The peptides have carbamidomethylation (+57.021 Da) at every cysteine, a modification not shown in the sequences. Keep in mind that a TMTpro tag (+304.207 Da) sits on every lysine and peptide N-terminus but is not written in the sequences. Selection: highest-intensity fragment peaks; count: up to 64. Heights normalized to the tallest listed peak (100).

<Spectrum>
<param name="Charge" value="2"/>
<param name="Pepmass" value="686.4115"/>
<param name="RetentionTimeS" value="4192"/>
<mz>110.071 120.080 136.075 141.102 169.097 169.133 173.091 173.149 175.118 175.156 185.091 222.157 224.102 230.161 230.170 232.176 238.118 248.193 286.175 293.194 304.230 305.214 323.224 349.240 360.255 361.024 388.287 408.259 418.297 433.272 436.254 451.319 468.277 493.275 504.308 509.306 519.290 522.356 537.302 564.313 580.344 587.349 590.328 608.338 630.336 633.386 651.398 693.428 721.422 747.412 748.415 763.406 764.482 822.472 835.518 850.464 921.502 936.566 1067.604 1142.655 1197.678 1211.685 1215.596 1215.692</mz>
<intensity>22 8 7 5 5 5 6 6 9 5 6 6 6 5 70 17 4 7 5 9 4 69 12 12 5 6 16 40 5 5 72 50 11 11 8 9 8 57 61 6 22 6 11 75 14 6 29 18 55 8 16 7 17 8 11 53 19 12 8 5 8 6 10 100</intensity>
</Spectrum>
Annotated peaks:
608.338	b3
436.254	b1
305.214	intact tag
537.302	b2
522.356	y2
721.422	b4
850.464	b5
451.319	y1
408.259	a1
651.398	y3
580.344	a3
921.502	b6
693.428	a4
764.482	y4
936.566	y6
590.328	b3-H2O
835.518	y5
509.306	a2
519.290	b2-H2O
822.472	a5
173.091	int. TA
633.386	y3-H2O
286.175	int. TAL
Best hit: MTALEAK
Certainty: 99%
Modified residues: only the fixed ones
Calculated mass: 1370.8089 Da
Explained intensity: 59%
Bond coverage: 6 of 6
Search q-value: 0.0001
Residues the ladder does not order: none

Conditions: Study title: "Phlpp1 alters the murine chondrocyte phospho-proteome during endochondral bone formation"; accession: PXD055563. The sample is from Mus musculus. Sample conditions: material: chondrocytes; extract: total protein (unenriched); fraction: 10. The digest was prepared with trypsin. These spectra were measured on Orbitrap Fusion Lumos.